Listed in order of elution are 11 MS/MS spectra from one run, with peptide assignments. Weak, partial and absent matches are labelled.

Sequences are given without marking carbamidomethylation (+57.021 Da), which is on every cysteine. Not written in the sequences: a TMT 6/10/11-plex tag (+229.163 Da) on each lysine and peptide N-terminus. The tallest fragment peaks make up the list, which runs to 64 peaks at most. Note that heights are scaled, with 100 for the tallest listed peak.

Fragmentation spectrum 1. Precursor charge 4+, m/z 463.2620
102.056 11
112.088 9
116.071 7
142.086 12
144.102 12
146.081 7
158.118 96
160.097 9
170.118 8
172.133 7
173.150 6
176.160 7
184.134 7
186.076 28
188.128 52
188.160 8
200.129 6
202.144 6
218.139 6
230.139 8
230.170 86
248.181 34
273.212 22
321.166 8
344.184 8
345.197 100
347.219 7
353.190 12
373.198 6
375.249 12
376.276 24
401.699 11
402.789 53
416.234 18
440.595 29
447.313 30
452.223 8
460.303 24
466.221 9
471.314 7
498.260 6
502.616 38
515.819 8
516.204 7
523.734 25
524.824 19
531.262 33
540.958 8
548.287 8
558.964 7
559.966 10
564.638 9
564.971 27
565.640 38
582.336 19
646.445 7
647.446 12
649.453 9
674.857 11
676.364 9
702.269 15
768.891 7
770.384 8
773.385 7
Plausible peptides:
1. N(+0.98)ADRDEDKAK | 99%
Peak identities:
376.276 → y1
447.313 → y2
402.789 → y3²⁺
460.303 → y4²⁺
524.824 → y5²⁺
582.336 → y6²⁺
440.595 → y7³⁺
502.616 → y9³⁺
345.197 → b1
416.234 → b2
531.262 → b3
344.184 → b4²⁺
401.699 → b5²⁺
466.221 → b6²⁺
523.734 → b7²⁺
515.819 → y5-H2O²⁺
516.204 → internal DRDE
102.056 → imm. E
112.088 → imm. R-NH3
230.170 → tag ion

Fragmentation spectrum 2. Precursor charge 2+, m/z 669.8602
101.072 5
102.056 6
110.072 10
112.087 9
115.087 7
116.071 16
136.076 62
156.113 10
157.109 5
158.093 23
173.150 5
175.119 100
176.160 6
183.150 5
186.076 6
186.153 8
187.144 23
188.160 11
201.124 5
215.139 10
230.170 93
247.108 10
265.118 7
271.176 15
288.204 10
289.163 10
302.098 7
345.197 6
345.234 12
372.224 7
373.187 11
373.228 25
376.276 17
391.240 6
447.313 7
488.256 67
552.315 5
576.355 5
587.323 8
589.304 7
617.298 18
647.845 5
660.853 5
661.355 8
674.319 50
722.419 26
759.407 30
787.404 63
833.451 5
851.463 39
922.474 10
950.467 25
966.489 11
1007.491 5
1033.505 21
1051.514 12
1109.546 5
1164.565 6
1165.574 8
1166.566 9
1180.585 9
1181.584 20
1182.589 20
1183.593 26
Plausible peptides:
1. E(+14.02)DEGLYTIR | 90%
Peak identities:
175.119 → y1
288.204 → y2
552.315 → y4
722.419 → y6
851.463 → y7
966.489 → y8
373.228 → b1
488.256 → b2
617.298 → b3
674.319 → b4
787.404 → b5
950.467 → b6
1051.514 → b7
157.109 → y1-H2O
158.093 → y1-NH3
271.176 → y2-NH3
372.224 → y3-NH3
833.451 → y7-H2O
1033.505 → b7-H2O
345.234 → a1
589.304 → a3
759.407 → a5
922.474 → a6
660.853 → parent-H2O²⁺
187.144 → internal TI-CO
215.139 → internal TI
247.108 → internal YT-H2O
265.118 → internal YT
302.098 → internal DEG
102.056 → imm. E
112.087 → imm. R-NH3
136.076 → imm. Y
230.170 → tag ion
661.355 → parent-H2O²⁺ M+1

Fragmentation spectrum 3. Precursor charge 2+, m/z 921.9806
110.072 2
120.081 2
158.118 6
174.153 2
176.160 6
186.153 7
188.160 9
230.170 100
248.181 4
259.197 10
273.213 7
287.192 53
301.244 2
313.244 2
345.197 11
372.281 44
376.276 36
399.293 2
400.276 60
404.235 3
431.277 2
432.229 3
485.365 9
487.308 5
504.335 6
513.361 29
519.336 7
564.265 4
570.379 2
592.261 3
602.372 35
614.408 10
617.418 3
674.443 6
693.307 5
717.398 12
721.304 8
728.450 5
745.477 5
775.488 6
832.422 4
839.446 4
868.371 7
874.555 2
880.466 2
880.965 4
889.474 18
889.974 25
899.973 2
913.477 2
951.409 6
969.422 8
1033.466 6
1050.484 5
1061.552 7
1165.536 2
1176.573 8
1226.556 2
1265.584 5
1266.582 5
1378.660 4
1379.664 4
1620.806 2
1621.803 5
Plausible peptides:
1. DSCEFTVTGLQK | 90%
Peak identities:
376.276 → y1
504.335 → y2
617.418 → y3
674.443 → y4
775.488 → y5
874.555 → y6
345.197 → b1
432.229 → b2
592.261 → b3
721.304 → b4
868.371 → b5
969.422 → b6
1226.556 → b9
487.308 → y2-NH3
951.409 → b6-H2O
1050.484 → b7-H2O
404.235 → a2
564.265 → a3
693.307 → a4
913.477 → parent-NH3²⁺
120.081 → imm. F
230.170 → tag ion

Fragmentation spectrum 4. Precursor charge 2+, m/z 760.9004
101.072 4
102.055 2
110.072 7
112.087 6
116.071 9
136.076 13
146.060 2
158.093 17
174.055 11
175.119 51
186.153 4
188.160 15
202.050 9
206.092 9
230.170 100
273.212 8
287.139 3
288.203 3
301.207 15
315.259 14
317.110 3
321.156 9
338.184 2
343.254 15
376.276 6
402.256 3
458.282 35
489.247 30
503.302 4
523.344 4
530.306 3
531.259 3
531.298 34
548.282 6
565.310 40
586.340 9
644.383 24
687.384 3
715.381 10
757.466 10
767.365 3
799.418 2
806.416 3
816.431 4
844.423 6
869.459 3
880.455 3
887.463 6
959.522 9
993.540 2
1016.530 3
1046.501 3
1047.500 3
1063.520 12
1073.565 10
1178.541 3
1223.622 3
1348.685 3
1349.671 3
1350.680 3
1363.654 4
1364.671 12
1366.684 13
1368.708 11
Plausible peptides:
1. LDQETAQW(+31.99)LR | 90%
Peak identities:
175.119 → y1
288.203 → y2
806.416 → y6
1063.520 → y8
1178.541 → y9
343.254 → b1
458.282 → b2
586.340 → b3
715.381 → b4
816.431 → b5
887.463 → b6
158.093 → y1-NH3
489.247 → y3-NH3
869.459 → b6-H2O
315.259 → a1
687.384 → a4
531.259 → internal AQW(+31.99)L
101.072 → imm. Q
102.055 → imm. E
112.087 → imm. R-NH3
230.170 → tag ion

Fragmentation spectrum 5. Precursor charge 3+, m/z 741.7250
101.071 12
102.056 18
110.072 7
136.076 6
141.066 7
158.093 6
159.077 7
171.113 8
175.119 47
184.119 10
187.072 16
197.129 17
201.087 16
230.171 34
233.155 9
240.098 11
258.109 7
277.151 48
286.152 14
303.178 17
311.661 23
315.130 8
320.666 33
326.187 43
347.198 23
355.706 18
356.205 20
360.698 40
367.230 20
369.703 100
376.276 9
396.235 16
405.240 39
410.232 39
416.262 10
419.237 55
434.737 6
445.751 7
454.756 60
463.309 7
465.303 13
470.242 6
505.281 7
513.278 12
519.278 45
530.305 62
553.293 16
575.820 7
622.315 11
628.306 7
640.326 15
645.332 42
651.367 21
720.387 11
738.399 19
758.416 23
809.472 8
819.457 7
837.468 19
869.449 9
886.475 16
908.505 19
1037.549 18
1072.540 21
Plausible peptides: no confident match

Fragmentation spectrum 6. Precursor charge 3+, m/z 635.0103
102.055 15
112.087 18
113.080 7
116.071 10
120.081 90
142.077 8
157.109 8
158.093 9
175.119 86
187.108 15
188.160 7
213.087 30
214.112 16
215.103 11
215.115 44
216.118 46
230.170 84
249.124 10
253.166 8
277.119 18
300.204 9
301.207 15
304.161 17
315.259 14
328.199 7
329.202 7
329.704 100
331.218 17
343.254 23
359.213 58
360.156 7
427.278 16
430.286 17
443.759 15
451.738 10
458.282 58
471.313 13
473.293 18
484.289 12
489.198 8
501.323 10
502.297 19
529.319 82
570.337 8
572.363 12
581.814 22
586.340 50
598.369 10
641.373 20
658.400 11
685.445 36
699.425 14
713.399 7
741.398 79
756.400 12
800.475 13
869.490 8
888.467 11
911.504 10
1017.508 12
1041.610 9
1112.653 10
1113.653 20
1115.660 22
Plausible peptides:
1. EVAPDFELDAE(+14.02)LRR | 90%
Peak identities:
175.119 → y1
331.218 → y2
658.400 → y5
329.704 → y5²⁺
443.759 → y7²⁺
581.814 → y9²⁺
359.213 → b1
458.282 → b2
529.319 → b3
741.398 → b5
888.467 → b6
1017.508 → b7
157.109 → y1-H2O
158.093 → y1-NH3
427.278 → y3-NH3
570.337 → y4-NH3
641.373 → y5-NH3
756.400 → y6-NH3
869.490 → y7-NH3
430.286 → a2
501.323 → a3
713.399 → a5
187.108 → internal AE(+14.02)-CO
213.087 → internal PD
215.103 → internal AE(+14.02)
249.124 → internal FE-CO
277.119 → internal FE
360.156 → internal PDF
484.289 → internal AE(+14.02)LR
489.198 → internal PDFE
102.055 → imm. E
112.087 → imm. R-NH3
120.081 → imm. F
230.170 → tag ion

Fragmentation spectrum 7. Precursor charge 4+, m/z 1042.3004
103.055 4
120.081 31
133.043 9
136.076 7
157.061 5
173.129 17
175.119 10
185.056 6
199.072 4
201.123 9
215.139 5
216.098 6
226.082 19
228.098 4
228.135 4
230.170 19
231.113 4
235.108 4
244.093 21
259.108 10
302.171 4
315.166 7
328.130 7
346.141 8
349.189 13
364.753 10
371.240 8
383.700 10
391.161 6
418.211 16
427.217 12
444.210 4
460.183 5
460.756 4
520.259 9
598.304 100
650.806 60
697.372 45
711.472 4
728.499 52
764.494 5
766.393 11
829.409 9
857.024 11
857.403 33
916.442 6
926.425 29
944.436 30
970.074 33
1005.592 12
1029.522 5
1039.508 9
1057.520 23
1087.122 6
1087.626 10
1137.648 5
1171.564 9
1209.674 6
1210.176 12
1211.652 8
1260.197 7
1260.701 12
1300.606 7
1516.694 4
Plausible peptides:
1. VD(-18.01)GDVCSLNEFSITGSTYAPEGEVLKNDKPVR | 45%
2. VDGD(-18.01)VCSLNEFSITGSTYAPEGEVLKNDKPVR | 45%
The doubt is over which residue is modified.
Peak identities (first sequence):
175.119 → y1
371.240 → y3
728.499 → y4
364.753 → y4²⁺
857.024 → y11²⁺
970.074 → y13²⁺
1005.592 → y14²⁺
1087.122 → y15²⁺
1137.648 → y16²⁺
1209.674 → y18²⁺
1260.197 → y19²⁺
598.304 → b4
697.372 → b5
857.403 → b6
944.436 → b7
1057.520 → b8
1171.564 → b9
1300.606 → b10
711.472 → y4-NH3
926.425 → b7-H2O
1039.508 → b8-H2O
1516.694 → b12-H2O
829.409 → a6
916.442 → a7
1029.522 → a8
173.129 → internal SL-CO
201.123 → internal SL
215.139 → internal IT
216.098 → internal NE-CO
226.082 → internal NE-H2O
228.135 → internal LN
235.108 → internal FS
244.093 → internal NE
302.171 → internal SIT
315.166 → internal SLN
391.161 → internal NEF
444.210 → internal SLNE
120.081 → imm. F
133.043 → imm. C(cam)
136.076 → imm. Y
230.170 → tag ion
1087.626 → y15²⁺ M+1
1210.176 → y18²⁺ M+1
1260.701 → y19²⁺ M+1

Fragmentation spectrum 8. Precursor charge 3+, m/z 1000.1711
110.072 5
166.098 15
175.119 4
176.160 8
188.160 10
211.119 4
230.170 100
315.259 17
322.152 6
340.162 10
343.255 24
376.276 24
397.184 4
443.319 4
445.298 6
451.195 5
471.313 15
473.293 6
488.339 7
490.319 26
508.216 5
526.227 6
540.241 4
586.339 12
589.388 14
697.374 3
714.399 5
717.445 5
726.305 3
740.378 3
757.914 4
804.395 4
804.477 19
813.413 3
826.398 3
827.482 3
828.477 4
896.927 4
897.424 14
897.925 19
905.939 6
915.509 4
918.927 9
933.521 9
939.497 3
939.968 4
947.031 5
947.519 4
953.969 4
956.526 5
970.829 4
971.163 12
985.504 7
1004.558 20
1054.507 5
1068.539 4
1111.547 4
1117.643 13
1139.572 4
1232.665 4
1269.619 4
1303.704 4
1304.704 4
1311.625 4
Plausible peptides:
1. LIDQSFLAFESSCM(+15.99)TFGDLVNK as its M+2 isotope | 70%
2. another sequence or form | 30%
Peak identities:
376.276 → y1
490.319 → y2
589.388 → y3
343.255 → b1
933.521 → b6
1117.643 → b8
473.293 → y2-NH3
1004.558 → y7-NH3
915.509 → b6-H2O
315.259 → a1
230.170 → tag ion

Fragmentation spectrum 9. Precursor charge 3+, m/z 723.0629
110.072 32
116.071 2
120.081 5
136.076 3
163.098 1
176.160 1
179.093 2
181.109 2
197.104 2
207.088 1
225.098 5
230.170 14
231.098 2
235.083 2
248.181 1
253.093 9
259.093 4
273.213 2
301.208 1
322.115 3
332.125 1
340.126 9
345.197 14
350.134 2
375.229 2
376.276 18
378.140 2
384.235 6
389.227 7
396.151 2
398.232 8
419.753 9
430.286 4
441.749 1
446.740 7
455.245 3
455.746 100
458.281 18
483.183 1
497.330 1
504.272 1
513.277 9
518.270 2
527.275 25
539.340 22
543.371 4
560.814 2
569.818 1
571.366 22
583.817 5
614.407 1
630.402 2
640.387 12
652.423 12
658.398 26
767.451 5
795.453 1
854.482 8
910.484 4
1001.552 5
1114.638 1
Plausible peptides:
1. DLISHDE(+14.02)LFSDIYK | 90%
Peak identities:
376.276 → y1
539.340 → y2
652.423 → y3
767.451 → y4
854.482 → y5
1001.552 → y6
1114.638 → y7
345.197 → b1
458.281 → b2
571.366 → b3
658.398 → b4
795.453 → b5
398.232 → b5²⁺
910.484 → b6
455.746 → b6²⁺
527.275 → b7²⁺
583.817 → b8²⁺
640.387 → b4-H2O
389.227 → b5-H2O²⁺
446.740 → b6-H2O²⁺
518.270 → b7-H2O²⁺
430.286 → a2
543.371 → a3
630.402 → a4
197.104 → internal SH-CO
207.088 → internal SH-H2O
225.098 → internal SH
231.098 → internal DE(+14.02)-CO
253.093 → internal HD
259.093 → internal DE(+14.02)
322.115 → internal SHD-H2O
332.125 → internal FSD-H2O
340.126 → internal SHD
350.134 → internal FSD
378.140 → internal HDE(+14.02)-H2O
396.151 → internal HDE(+14.02)
483.183 → internal SHDE(+14.02)
110.072 → imm. H
120.081 → imm. F
136.076 → imm. Y
230.170 → tag ion

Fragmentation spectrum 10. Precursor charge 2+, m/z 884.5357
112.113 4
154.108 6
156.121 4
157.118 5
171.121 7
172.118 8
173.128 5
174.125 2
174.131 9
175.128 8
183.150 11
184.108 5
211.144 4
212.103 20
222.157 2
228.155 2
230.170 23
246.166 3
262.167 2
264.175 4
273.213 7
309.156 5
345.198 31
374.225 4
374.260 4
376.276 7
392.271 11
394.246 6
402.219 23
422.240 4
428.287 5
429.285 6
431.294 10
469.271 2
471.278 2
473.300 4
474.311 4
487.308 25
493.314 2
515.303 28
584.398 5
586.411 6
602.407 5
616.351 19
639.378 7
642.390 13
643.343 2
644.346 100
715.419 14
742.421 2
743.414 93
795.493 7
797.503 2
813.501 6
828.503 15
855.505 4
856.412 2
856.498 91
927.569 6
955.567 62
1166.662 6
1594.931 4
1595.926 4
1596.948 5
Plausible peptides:
1. DGLEVIVPNP(+15.99)IK | 75%
2. another sequence or form | 25%
Peak identities:
376.276 → y1
602.407 → y3
813.501 → y5
345.198 → b1
402.219 → b2
515.303 → b3
644.346 → b4
743.414 → b5
856.498 → b6
955.567 → b7
1166.662 → b9
584.398 → y3-H2O
374.225 → a2
487.308 → a3
616.351 → a4
715.419 → a5
828.503 → a6
927.569 → a7
184.108 → internal PN-CO
212.103 → internal PN
230.170 → tag ion

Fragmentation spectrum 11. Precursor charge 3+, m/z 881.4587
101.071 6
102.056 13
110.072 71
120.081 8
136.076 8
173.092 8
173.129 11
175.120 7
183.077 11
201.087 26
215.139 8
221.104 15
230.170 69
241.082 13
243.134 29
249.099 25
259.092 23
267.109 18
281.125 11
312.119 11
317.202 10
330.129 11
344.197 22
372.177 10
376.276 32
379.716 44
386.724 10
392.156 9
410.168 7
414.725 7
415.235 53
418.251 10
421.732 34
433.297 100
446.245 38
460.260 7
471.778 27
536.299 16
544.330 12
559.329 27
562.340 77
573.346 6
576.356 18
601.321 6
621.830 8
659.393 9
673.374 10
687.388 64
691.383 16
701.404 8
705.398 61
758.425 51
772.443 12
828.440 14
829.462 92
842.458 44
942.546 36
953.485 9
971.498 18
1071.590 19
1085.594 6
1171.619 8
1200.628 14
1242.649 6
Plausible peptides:
1. SELQAALEEAEASLE(+14.02)HEEGK | 55%
2. SELQAALEEAEASLEHE(+14.02)EGK | 25%
3. another sequence or form | 20%
The doubt is over which residue is modified.
Peak identities (first sequence):
376.276 → y1
433.297 → y2
562.340 → y3
691.383 → y4
828.440 → y5
414.725 → y5²⁺
971.498 → y6
1171.619 → y8
1242.649 → y9
621.830 → y9²⁺
317.202 → b1
446.245 → b2
559.329 → b3
687.388 → b4
758.425 → b5
829.462 → b6
942.546 → b7
1071.590 → b8
1200.628 → b9
544.330 → y3-H2O
673.374 → y4-H2O
953.485 → y6-H2O
418.251 → a2
659.393 → a4
173.092 → internal EA-CO
183.077 → internal EA-H2O
201.087 → internal EA
215.139 → internal EL-CO
241.082 → internal EE-H2O
243.134 → internal EL
249.099 → internal HE-H2O
259.092 → internal EE
267.109 → internal HE
281.125 → internal E(+14.02)H
312.119 → internal EEA-H2O
330.129 → internal EEA
372.177 → internal LEE
392.156 → internal E(+14.02)HE-H2O
410.168 → internal E(+14.02)HE
101.071 → imm. Q
102.056 → imm. E
110.072 → imm. H
230.170 → tag ion

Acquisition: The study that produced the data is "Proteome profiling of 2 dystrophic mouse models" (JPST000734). The sample under study is from Mus musculus. Sample details: strain: C57BL/6 background; material: tibialis anterior muscle; health: mixed: healthy and Duchenne muscular dystrophy models; time: 80 weeks of age; multiplexed genotypes: wild type, mdx, mdx52 (3 mice each); fraction: IEF fraction 34. enzyme=trypsin. The fragmentation method was HCD, and the measurements were made on Q Exactive.